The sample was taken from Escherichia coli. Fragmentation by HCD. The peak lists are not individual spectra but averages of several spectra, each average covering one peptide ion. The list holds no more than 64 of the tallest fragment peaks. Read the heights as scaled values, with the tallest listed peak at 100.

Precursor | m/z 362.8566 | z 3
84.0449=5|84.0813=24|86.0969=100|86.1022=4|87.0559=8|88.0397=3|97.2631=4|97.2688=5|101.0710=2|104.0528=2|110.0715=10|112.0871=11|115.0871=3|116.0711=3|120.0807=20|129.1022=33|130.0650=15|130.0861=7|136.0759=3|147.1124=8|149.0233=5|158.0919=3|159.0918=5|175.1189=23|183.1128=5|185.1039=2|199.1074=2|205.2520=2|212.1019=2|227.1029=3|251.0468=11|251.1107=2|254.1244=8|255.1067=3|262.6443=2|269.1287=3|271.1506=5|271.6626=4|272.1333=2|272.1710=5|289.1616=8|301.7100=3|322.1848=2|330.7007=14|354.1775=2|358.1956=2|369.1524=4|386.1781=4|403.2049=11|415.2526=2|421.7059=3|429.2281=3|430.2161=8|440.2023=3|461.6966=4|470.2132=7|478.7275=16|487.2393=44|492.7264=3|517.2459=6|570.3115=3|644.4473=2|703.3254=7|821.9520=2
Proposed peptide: LNRWNNNR
Posterior probability: 99%
Calculated mass: 1085.5479 Da; Source protein: Succinate dehydrogenase flavoprotein subunit (sdhA, P0AC41); Position in protein: 444-451
Assigned peaks: imm. L/I 86.0969, imm. N 87.0559, imm. R-NH3 112.0871, y1-NH3 158.0919, imm. W 159.0918, y1 175.1189, y2-H2O 271.1506, y2-NH3 272.1333, y2 289.1616, y3-NH3 386.1781, y3 403.2049, y6-NH3^2+ 421.7059, y6^2+ 430.2161, y7-NH3^2+ 478.7275, y7^2+ 487.2393, y4 517.2459, b4 570.3115, y5 703.3254